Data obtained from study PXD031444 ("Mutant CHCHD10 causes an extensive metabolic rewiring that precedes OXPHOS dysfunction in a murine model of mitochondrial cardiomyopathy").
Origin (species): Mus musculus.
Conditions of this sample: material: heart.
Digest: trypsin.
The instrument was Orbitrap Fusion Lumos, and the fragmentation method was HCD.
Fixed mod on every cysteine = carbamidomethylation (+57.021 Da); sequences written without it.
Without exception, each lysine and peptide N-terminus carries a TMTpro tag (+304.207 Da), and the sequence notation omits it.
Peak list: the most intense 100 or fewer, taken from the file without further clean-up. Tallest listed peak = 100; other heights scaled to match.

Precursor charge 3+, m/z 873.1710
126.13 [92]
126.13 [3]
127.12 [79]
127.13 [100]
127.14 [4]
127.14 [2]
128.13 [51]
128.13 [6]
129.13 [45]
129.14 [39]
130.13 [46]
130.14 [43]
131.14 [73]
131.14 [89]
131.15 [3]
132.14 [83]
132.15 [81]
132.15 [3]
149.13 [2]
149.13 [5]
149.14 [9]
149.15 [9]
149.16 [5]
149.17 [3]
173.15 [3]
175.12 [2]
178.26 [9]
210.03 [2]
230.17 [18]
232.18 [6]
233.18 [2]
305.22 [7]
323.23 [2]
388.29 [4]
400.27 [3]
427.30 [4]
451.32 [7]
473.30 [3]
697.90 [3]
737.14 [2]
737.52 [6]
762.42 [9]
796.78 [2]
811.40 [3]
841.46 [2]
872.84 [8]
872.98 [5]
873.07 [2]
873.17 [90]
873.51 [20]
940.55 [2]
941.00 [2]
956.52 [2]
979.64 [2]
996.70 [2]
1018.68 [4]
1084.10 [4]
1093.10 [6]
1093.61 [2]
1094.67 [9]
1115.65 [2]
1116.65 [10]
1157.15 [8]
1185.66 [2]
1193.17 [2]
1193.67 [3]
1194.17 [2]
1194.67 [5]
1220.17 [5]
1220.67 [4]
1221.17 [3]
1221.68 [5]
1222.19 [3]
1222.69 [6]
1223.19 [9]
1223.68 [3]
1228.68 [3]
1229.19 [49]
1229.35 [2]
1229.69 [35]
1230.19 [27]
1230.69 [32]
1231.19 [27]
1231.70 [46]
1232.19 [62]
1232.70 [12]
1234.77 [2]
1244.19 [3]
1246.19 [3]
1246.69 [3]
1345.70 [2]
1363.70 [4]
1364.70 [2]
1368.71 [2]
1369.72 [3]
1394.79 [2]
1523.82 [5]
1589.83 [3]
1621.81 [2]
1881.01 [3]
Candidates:
#1 KLEDECSELKK + a sodium ion in place of a proton (+21.982 Da) (site open) [strong]
Measured neutral mass: 2616.491 Da
Marked peaks: 451.32 is y1+, 996.70 is y3+, 1234.77 is y5+, 1394.79 is y6+, 697.90 is y6++, 1523.82 is y7+, 762.42 is y7++, 1881.01 is y10+, 941.00 is y10++, 737.52 is b1+, 979.64 is b3+, 1094.67 is b4+, 1621.81 is b8+, 811.40 is b8++, 1084.10 is b10++, 873.17 is precursor+++, 305.22 is tag ion, 126.13 is reporter ion, 126.13 is reporter ion, 127.12 is reporter ion, 127.13 is reporter ion, 127.14 is reporter ion, 127.14 is reporter ion, 128.13 is reporter ion, 128.13 is reporter ion, 129.13 is reporter ion, 129.14 is reporter ion, 130.13 is reporter ion, 130.14 is reporter ion, 131.14 is reporter ion, 131.14 is reporter ion, 131.15 is reporter ion, 132.14 is reporter ion, 132.15 is reporter ion, 132.15 is reporter ion, 873.51 is precursor+++ isotope